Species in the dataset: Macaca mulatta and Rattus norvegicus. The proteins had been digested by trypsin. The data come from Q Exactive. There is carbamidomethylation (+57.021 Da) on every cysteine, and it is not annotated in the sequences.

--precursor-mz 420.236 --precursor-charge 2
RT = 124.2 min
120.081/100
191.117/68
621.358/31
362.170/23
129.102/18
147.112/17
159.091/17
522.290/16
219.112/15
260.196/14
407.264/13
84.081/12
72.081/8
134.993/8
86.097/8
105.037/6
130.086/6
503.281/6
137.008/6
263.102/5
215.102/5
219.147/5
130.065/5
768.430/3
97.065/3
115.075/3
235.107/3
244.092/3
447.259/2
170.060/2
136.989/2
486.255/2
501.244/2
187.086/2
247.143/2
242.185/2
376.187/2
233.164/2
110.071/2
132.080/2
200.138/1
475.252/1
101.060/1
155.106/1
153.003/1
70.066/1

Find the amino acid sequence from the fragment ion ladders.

Taking the precursor at m/z 420.236 with its charge of 2+, we get a neutral mass of 838.457 Da.

y-ion ladder, read starting at the C-terminus, from H2O plus a proton (19.018):
y1 147.112: +128.094 = K
y2 260.196: +113.084 = L/I
y3 407.264: +147.068 = F
y4 522.290: +115.026 = D
y5 621.358: +99.068 = V
y6 768.430: +147.072 = F
What is left from the last y ion to MH+: 71.03 = A

Matched peptide: AFVDFLK. Calculated mass: 838.459 Da. Caveat: nothing in these steps tells L from I.

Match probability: 0.99
Fragment annotation:
72.08	immonium V
84.08	immonium K-17
86.10	immonium L/I
120.08	immonium F
129.10	y1-18
130.09	y1-17
147.11	y1
191.12	a2
215.10	int VD
219.11	b2
219.15	int FV-28
235.11	int DF-28
242.19	y2-18
247.14	int FV
260.20	y2
263.10	int DF
362.17	int FVD
376.19	int DFL
407.26	y3
475.25	int VDFL
522.29	y4
621.36	y5
768.43	y6